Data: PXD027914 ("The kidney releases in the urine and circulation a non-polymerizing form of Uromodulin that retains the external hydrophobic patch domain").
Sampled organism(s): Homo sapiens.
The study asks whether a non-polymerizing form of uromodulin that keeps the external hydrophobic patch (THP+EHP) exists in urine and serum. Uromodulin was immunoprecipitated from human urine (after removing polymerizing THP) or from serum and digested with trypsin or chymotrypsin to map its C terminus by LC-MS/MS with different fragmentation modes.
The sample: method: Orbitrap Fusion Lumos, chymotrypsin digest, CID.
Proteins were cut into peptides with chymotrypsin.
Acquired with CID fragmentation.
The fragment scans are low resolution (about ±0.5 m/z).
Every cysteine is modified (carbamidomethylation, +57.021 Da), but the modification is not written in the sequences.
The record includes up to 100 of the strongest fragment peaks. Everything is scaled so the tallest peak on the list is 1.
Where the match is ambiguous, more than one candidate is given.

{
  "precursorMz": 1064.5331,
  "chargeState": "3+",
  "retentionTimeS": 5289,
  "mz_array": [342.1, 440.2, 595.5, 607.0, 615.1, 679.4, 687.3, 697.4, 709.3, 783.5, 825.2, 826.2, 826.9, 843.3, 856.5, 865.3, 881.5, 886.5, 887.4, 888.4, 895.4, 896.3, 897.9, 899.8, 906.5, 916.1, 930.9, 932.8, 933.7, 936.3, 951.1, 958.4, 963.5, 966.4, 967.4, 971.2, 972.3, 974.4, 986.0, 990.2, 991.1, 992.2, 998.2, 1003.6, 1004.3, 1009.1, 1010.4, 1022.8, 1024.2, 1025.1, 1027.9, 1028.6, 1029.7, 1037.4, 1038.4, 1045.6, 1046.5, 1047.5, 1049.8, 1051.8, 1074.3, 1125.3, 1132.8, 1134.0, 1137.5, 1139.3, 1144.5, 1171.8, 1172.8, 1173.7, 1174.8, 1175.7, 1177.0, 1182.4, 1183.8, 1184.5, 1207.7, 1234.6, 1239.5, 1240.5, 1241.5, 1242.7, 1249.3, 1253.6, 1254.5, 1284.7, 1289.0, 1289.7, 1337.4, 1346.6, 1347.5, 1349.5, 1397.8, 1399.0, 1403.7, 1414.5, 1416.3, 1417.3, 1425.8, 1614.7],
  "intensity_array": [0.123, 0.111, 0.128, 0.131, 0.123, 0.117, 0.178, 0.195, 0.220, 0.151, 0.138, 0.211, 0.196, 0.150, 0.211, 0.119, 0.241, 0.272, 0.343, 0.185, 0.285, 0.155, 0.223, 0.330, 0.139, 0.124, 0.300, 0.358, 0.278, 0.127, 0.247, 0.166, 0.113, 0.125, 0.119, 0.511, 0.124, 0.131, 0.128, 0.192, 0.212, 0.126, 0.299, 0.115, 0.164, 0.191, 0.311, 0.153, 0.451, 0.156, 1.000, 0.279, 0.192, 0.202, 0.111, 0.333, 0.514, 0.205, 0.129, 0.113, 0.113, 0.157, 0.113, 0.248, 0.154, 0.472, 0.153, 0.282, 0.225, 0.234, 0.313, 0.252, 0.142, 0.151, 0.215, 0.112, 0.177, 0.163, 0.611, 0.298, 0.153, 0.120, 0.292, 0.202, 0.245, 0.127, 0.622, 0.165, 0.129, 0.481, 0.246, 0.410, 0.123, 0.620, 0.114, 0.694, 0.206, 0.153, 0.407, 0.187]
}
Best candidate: TQKTIDRLAGKPTHINVSVVM[+15.9949]AEADGTCY [likely]
Measured neutral mass: 3190.577 Da
Matched peaks:
ion	m/z
y2	342.1
b11^2	607.0
y5	615.1
b6	687.3
b7	843.3
y8	886.5
y22^2	1174.8
b23^2 or y23^2	1253.6
b24^2	1289.0
b25^2	1346.6
b27^2	1425.8